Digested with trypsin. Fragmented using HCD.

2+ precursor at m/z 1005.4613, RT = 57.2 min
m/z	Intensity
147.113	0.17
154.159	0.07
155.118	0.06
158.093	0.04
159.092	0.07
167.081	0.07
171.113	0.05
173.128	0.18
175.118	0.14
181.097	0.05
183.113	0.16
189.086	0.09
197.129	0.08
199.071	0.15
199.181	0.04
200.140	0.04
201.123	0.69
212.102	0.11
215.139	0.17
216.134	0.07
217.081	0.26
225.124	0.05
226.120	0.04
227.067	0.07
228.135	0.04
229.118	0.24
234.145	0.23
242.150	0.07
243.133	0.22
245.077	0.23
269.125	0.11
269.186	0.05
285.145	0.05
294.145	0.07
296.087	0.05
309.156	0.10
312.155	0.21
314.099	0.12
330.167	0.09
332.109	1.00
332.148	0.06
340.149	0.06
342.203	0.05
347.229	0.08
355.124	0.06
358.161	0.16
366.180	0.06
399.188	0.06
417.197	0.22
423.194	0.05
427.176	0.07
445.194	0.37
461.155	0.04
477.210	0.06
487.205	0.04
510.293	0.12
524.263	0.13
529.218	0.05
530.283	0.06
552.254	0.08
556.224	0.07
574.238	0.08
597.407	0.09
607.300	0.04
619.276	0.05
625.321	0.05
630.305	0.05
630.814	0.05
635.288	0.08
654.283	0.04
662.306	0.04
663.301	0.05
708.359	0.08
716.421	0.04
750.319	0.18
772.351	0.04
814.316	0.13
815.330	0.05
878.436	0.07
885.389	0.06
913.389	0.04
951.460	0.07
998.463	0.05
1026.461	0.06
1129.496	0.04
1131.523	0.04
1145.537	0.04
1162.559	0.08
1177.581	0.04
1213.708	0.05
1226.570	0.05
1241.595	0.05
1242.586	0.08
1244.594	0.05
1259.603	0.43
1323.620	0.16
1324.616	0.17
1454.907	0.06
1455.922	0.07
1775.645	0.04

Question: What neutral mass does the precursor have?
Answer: 2008.908 Da, found by subtracting 1.00728 from the m/z and multiplying the difference by 2.

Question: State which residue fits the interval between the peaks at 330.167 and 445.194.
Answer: Observed difference: 115.027. Matching residue: aspartate (D). Residue mass: 115.027.

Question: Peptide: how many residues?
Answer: It has 17 residues.

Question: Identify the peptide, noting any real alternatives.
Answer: {"ISEDIEPPNGWM[Oxidation]DYLSK": "98%"}

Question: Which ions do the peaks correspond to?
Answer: 147.113 = y1; 234.145 = y2; 347.229 = y3; 510.293 = y4; 625.321 = y5; 772.351 = y6; 1129.496 = y9; 662.306 = y11 2+; 201.123 = b2; 330.167 = b3; 445.194 = b4; 216.134 = y2-H2O; 708.359 = y6-CH4SO; 951.460 = y8-CH4SO; 1162.559 = y10-CH4SO; 1259.603 = y11-CH4SO; 630.305 = y11-CH4SO 2+; 183.113 = b2-H2O; 312.155 = b3-H2O; 173.128 = a2; 417.197 = a4; 269.125 = PNG internal; 309.156 = PPN internal; 314.099 = SED-H2O internal; 332.109 = SED internal; 340.149 = EDI-H2O internal; 358.161 = EDI internal; 366.180 = PPNG internal; 487.205 = EDIE internal; 552.254 = PPNGW internal; 159.092 = imm(W)

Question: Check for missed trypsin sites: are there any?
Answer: Zero.

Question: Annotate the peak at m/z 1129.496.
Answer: m/z 1129.496, ion y9, the last 9 residues (NGWMDYLSK), charge 1+.

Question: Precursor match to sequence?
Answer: The theoretical value, m/z 1005.4617, yields a relative error of -0.4 ppm.